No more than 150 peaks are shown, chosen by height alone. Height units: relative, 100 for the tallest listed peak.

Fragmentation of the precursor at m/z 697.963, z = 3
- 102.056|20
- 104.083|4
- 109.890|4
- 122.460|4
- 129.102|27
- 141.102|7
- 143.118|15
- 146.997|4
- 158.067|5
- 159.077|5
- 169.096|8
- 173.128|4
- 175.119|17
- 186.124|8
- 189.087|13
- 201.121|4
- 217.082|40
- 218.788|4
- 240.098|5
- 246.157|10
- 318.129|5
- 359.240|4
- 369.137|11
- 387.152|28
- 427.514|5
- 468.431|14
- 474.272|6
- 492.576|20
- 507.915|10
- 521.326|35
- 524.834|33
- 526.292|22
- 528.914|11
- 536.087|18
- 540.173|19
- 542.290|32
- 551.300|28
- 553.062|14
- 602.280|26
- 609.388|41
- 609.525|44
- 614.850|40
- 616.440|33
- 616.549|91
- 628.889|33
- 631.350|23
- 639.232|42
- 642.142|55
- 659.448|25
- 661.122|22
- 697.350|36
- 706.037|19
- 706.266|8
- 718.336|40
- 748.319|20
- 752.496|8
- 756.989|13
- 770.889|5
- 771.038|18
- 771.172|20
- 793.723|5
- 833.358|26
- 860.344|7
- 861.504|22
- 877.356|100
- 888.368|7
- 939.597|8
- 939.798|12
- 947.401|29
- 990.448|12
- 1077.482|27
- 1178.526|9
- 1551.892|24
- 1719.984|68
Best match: GKDSAEGNEEQNDDEDIAR (90%)
Formula: C80H126N26O40
Calculated monoisotopic mass: 2090.8625 Da
Matched intensity: 11%
Bond coverage: 9 of 18
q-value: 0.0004
Source protein: non-specific serine/threonine protein kinase (Tb06.30P15.520, Q586G9)
Location: 356-374
Species: Trypanosoma brucei
Ions assigned: 175.119 -> y1 | 246.157 -> y2 | 359.240 -> y3 | 474.272 -> y4 | 718.336 -> y6 | 833.358 -> y7 | 947.401 -> y8 | 186.124 -> b2 | 888.368 -> b9 | 169.096 -> b2-NH3 | 102.056 -> immonium E

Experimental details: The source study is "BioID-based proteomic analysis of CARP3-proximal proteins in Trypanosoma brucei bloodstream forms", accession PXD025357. Organism: Trypanosoma brucei. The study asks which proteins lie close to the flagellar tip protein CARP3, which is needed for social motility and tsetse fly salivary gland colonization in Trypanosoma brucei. Experimental condition: material: cells; time: bloodstream form. The digestion used trypsin. MS used: Q Exactive. Multiply charged fragments may be listed at their singly charged m/z, since the data were charge-deconvoluted.